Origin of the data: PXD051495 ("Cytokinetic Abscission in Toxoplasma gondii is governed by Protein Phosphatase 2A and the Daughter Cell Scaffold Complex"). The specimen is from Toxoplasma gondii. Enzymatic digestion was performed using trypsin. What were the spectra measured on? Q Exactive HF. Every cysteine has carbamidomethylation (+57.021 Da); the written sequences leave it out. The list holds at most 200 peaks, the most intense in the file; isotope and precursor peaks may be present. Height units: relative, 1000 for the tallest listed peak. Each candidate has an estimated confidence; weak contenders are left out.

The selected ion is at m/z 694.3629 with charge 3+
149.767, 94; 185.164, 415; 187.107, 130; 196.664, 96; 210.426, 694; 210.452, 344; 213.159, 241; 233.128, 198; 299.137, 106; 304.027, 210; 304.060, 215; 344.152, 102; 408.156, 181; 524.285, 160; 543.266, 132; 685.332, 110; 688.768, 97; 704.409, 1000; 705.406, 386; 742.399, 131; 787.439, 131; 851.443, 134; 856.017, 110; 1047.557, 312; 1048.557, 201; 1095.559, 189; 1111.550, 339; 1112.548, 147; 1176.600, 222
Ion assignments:
- 704.41: y6
- 851.44: y7
- 1111.55: y9
- 213.16: b2
- 787.44: y7-CH4SO
- 1047.56: y9-CH4SO
- 1176.60: y10-CH4SO
- 185.16: a2
- 408.16: PYM[Oxidation] internal
- 705.41: y6 M+1
- 1048.56: y9-CH4SO M+1
- 1112.55: y9 M+1
Best match: LVVASGNTVEPYM[Oxidation]PTLFAR
Probability correct: 0.90
Mods: oxidation on M13
Elemental formula: C94H149N23O28S
Theoretical neutral mass: 2080.0663 Da
Backbone bonds with an ion: 4 of 18
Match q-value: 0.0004
Protein: Ribosomal protein RPP1 (RPP1, A0A125YWZ2)
Protein positions: 102-120
Taxon: Toxoplasma gondii
Precursor neutral mass: 2080.067 Da
Residues whose order the peaks leave open: L1-V2, V3-E10, P11-Y12, P14-R19